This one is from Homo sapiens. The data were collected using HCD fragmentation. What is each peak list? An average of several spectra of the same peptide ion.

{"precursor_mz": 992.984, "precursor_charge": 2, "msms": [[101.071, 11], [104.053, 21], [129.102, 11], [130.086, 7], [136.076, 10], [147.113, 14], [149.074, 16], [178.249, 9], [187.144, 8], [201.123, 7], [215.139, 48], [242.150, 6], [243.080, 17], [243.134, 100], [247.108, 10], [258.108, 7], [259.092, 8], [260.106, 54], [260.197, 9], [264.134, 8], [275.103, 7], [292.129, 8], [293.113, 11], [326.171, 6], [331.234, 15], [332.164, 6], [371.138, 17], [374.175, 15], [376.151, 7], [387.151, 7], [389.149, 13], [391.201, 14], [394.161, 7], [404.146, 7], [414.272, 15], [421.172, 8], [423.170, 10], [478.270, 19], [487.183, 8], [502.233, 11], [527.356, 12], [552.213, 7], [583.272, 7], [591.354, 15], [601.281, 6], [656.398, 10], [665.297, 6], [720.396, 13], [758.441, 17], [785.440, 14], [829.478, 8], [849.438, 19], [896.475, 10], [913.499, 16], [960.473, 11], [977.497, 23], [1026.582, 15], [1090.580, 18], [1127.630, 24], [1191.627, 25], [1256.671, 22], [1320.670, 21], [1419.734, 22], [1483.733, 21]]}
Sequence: LEMQYETLQEELM(+15.99)ALK - 0.99
PTMs: oxidation on M13
Calculated mass: 1983.9533 Da
Bond coverage: 14 of 15
Protein match: Keratin, type I cytoskeletal 9 (KRT9, P35527)
Taxon: Homo sapiens
Order taken from the database: L1-E2
Peaks accounted for:
ion	m/z
imm Q	101.071
imm M	104.053
y1-H2O	129.102
y1-NH3	130.086
imm Y	136.076
y1	147.113
a2	215.139
int(LQ)	242.150
b2	243.134
int(QE)	258.108
int(EE)	259.092
int(MQ)	260.106
y2	260.197
int(QY-CO)	264.134
int(YE-H2O)	275.103
int(QY)	292.129
int(YE)	293.113
y3	331.234
int(LM(+15.99)A)	332.164
int(EMQ-H2O)	371.138
b3	374.175
int(YET-H2O)	376.151
int(QEE)	387.151
int(EMQ)	389.149
int(YET)	394.161
y4-CH4SO	414.272
int(QYE)	421.172
int(MQY)	423.170
y4	478.270
b4	502.233
y5-CH4SO	527.356
int(EMQY)	552.213
y5	591.354
y6-CH4SO	656.398
b5	665.297
y6	720.396
y7-CH4SO	785.440
y7	849.438
y8-CH4SO	913.499
y8-NH3	960.473
y8	977.497
y9-CH4SO	1026.582
y9	1090.580
y10-CH4SO	1127.630
y10	1191.627
y11-CH4SO	1256.671
y11	1320.670
y12-CH4SO	1419.734
y12	1483.733